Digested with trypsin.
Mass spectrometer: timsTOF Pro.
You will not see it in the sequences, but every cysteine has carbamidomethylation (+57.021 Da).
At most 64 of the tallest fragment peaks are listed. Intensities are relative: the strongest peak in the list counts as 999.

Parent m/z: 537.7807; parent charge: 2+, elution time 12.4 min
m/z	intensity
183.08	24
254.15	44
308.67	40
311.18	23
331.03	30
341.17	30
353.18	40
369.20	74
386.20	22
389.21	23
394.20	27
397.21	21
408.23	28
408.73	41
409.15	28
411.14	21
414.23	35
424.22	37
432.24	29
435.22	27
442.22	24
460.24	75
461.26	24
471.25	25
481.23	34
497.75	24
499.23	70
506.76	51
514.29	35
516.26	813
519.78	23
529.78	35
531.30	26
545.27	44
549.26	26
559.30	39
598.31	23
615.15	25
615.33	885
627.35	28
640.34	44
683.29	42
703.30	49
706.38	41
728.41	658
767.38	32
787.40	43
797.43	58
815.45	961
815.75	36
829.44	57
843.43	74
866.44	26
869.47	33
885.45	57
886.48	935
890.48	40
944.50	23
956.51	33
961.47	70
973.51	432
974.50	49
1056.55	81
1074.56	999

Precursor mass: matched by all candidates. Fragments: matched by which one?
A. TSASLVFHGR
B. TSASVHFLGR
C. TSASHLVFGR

Choice A (TSASLVFHGR). A count of matched b and y ions gives 12 for A, 6 for B and 6 for C.

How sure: very high, 99%
Ions assigned:
m/z 1074.56: parent+
m/z 815.45: y7+
m/z 886.48: y8+
m/z 615.33: y5+
m/z 516.26: y4+
m/z 728.41: y6+
m/z 973.51: y9+
m/z 460.24: b5+
m/z 843.43: b8+
m/z 369.20: y3+
m/z 499.23: y4-NH3+
m/z 797.43: y7-H2O+
m/z 706.38: b7+
m/z 559.30: b6+
m/z 869.47: y8-NH3+
m/z 432.24: a5+
m/z 408.23: y7++
m/z 442.22: b5-H2O+
m/z 598.31: y5-NH3+